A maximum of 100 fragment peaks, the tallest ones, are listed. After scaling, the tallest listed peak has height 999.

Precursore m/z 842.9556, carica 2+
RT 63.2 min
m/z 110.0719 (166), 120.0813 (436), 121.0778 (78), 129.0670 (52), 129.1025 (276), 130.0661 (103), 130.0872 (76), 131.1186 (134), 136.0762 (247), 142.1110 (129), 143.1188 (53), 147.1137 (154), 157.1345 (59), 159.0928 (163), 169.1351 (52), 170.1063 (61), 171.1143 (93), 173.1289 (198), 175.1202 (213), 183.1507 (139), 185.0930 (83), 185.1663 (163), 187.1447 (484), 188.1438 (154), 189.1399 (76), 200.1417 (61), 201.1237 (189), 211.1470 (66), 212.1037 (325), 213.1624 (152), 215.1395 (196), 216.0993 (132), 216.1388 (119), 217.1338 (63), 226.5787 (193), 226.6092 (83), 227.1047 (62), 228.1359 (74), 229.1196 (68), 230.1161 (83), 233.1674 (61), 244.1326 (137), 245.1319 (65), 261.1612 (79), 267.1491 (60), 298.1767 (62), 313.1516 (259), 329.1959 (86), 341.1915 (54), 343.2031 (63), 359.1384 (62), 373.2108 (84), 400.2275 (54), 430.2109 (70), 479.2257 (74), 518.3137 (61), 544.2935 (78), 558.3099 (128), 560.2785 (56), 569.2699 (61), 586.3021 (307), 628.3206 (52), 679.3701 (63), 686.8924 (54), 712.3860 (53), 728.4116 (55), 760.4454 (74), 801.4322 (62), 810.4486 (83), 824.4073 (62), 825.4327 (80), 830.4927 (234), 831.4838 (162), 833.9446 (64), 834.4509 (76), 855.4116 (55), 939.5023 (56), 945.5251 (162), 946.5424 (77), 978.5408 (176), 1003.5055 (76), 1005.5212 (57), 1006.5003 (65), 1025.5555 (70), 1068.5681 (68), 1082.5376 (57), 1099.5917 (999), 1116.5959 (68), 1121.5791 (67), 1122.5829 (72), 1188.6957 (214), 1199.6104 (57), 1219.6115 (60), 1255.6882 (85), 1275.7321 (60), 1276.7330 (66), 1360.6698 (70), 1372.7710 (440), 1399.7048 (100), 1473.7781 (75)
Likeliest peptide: KDWGVPGDLFGALPGR
P(correct): 90%
Mods: none
Monoisotopic mass: 1683.8733 Da
Mass error: +13.9 ppm
Order not fixed by the main ion series: K1-D2, G4-V5, P6-G7, L9-L13, P14-G15
Marked peaks: 120.08 = Imm-F; 159.09 = Imm-W; 175.12 = y1; 216.14 = a2; 227.10 = b2-NH3; 244.13 = b2; 329.20 = y3; 359.14 = internal DWG; 430.21 = b3; 558.31 = a5; 569.27 = b5-NH3; 586.30 = b5; 712.39 = y14-H2O++; 830.49 = y8; 833.94 = precursor-H2O++; 834.45 = precursor-H2O++ isotope; 855.41 = b8; 945.53 = y9; 1099.59 = y11; 1255.69 = y13

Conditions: Sample from Arabidopsis thaliana. Sample details: strain: Col-0; genotype: wild type; treatment: 15N metabolic labelling. Proteins were proteolysed with trypsin. Setup: Orbitrap Exploris 240, HCD.